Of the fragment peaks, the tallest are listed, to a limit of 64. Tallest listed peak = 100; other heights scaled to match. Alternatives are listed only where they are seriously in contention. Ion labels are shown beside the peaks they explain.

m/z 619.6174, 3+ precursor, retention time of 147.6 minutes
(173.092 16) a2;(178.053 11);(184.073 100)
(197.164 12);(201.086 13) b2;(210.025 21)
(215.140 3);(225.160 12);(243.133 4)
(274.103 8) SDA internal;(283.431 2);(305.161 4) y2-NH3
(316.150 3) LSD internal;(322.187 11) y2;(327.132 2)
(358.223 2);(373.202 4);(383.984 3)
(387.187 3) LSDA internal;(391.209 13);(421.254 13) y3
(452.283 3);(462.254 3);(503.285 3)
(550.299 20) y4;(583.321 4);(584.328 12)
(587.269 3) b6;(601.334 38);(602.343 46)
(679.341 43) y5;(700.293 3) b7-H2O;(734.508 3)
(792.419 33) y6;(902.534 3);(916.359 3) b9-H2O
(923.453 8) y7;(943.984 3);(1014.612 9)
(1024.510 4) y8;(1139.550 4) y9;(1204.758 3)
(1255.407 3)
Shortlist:
1) AELSDAMDTMIEEVFR	99%
Precursor error: -1.5 ppm
Bond coverage: 10 of 15
Order taken from the database: A1-E2, L3-A6, F15-R16

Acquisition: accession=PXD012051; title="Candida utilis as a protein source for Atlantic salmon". The sample was obtained from Salmo salar. Plasma diluted to 40 µg protein, in-solution trypsin digestion, ZipTip C18 cleanup; nanoLC on 50 cm Acclaim PepMap C18 coupled to Q Exactive, DDA top-10 HCD, label-free MS1 quantification with MaxQuant. Sample details: material: blood plasma. Digested with trypsin. MS instrument: Q Exactive.